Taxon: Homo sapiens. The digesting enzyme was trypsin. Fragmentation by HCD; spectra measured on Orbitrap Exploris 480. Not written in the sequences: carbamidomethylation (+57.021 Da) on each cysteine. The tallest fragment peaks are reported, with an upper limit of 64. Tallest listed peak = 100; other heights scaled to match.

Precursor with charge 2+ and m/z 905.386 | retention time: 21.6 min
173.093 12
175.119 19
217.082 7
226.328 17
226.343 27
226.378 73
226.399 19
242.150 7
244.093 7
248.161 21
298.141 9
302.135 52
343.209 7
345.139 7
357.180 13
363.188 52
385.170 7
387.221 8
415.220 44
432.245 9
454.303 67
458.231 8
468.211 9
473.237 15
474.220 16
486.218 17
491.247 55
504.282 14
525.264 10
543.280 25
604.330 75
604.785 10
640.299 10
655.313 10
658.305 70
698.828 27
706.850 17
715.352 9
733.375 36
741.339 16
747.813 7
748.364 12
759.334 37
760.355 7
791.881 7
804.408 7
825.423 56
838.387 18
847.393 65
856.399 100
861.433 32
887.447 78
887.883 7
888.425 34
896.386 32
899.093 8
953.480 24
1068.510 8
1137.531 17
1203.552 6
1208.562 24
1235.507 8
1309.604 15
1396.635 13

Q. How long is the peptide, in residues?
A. The peptide is 16 residues long.

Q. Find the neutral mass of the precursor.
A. 1808.757 Da, the result of (m/z minus 1.00728) times 2.

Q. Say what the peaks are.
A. 175.119 is y1 | 504.282 is y4 | 825.423 is y7 | 953.480 is y8 | 1068.510 is y9 | 1235.507 is y10 | 747.813 is y13^2 | 217.082 is b2 | 1137.531 is y10-H3PO4 | 1208.562 is y11-H3PO4 | 604.785 is y11-H3PO4^2 | 1309.604 is y12-H3PO4 | 655.313 is y12-H3PO4^2 | 1396.635 is y13-H3PO4 | 698.828 is y13-H3PO4^2 | 748.364 is y14-H3PO4^2 | 791.881 is y15-H3PO4^2 | 298.141 is b3-H2O | 385.170 is b4-H2O | 486.218 is b5-H2O | 856.399 is precursor-H3PO4^2 | 896.386 is precursor-H2O^2

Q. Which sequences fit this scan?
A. ESVSTAS(ph)DQPSHSLER, 99%

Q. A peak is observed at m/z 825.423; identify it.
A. The ion y7 accounts for m/z 825.423: the last 7 residues (PSHSLER), charge 1+.

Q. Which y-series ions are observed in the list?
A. y1, y4, y7, y8, y9, y10 and y13.

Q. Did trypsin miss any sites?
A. Zero.

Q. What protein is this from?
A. Partitioning defective 3 homolog (PARD3, Q8TEW0), residues 961 to 976.